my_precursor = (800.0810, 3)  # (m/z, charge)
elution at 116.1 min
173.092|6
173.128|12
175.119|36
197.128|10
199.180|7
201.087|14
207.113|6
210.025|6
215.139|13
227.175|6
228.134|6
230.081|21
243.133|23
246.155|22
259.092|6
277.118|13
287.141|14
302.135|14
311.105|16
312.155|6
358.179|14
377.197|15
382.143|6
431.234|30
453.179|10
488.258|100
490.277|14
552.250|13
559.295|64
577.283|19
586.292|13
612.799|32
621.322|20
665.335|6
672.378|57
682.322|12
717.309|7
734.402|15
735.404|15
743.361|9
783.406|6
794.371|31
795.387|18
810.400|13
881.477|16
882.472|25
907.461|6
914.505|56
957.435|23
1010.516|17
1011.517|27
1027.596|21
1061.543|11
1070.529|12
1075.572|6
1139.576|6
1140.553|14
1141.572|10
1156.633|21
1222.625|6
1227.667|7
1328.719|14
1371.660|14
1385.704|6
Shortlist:
1) YM[+15.9949]AAVLEYLTAEILELAGNAAR, 99%
Molecular formula: C107H172N26O34S | Calculated monoisotopic mass: 2397.2250 Da | Mass error: -1.6 ppm | Bond coverage: 18 of 21 | Observed mass: 2397.221 Da
Assignments:
- int TA, 173.092
- y1, 175.119
- int LT-H2O, 197.128
- int IL-CO, 199.180
- int AE, 201.087
- int LT, 215.139
- int IL, 227.175
- int LE, 243.133
- y2, 246.155
- int TAE, 302.135
- b2, 311.105
- b3, 382.143
- y4, 431.234
- b4, 453.179
- y5, 488.258
- b5, 552.250
- y6, 559.295
- b6, 665.335
- y7, 672.378
- y8-H2O, 783.406
- b7, 794.371
- y9, 914.505
- b8, 957.435
- y10, 1027.596
- b9, 1070.529
- y11, 1156.633
- y12, 1227.667
- y13, 1328.719
- b12, 1371.660

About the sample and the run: Taxonomy: Homo sapiens. Dissociation method: HCD.